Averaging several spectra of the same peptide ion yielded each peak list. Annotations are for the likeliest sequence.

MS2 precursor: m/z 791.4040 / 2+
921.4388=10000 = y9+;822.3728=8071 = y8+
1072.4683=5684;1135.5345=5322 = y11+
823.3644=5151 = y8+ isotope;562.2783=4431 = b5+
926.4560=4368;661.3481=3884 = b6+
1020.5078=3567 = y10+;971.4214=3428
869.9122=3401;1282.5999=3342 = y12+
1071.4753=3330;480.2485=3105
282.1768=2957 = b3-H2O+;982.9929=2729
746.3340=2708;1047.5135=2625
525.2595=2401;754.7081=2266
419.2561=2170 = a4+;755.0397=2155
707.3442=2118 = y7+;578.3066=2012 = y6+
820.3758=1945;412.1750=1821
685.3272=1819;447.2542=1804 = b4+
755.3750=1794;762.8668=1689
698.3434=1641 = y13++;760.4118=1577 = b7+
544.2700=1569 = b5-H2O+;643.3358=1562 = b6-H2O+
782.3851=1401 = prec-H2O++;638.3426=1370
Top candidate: VSLFDVVDETSVSGK
Confidence in the match: 99%
Other candidates: nothing close
Chemical formula: C69H112N16O26 | Monoisotopic mass: 1580.7934 Da | Matched intensity: 56% | Bonds covered: 8 of 14

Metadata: Organism: Zea mays. The experiment used CID for fragmentation.